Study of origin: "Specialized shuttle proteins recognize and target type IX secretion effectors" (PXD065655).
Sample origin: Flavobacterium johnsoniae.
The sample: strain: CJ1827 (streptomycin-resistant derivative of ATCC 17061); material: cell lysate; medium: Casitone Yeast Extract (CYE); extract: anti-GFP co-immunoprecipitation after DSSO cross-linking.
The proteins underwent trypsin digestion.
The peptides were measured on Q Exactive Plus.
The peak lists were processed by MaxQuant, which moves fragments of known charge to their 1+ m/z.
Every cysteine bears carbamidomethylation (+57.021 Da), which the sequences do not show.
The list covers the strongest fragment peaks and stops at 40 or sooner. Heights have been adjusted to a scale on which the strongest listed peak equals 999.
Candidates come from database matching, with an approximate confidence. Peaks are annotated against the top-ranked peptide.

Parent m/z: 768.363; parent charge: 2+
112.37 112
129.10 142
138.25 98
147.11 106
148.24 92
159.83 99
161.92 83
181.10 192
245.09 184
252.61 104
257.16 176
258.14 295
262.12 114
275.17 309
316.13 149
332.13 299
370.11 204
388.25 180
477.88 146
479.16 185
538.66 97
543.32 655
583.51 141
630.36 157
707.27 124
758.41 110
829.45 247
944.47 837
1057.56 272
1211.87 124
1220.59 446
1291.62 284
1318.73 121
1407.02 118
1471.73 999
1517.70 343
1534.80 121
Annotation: 147.11 is y1 +K | 275.17 is y2 +Q | 388.25 is y3 +L | 630.36 is y5 +NQ | 758.41 is y6 +Q | 829.45 is y7 +A | 944.47 is y8 +D | 1057.56 is y9 +L | 1220.59 is y10 +M(diox) | 1291.62 is y11 +A | 245.09 is b2 +M(ox)P | 316.13 is b3 +A | 479.16 is b4 +M(diox) | 707.27 is b6 +LD | 129.10 is y1-H2O | 257.16 is y2-H2O | 258.14 is y2-NH3 | 181.10 is b2-CH4SO | 332.13 is internal PAM(diox)
Proposed sequence: M(ox)PAM(diox)LDAQNQLQK [85%]; or something else [15%]
Theoretical neutral mass: 1534.7120 Da
Matched intensity: 55%
Cleavages seen: 10 of 12
Neutral mass: 1534.711 Da
Stretches of unproven order: M1-P2, N9-Q10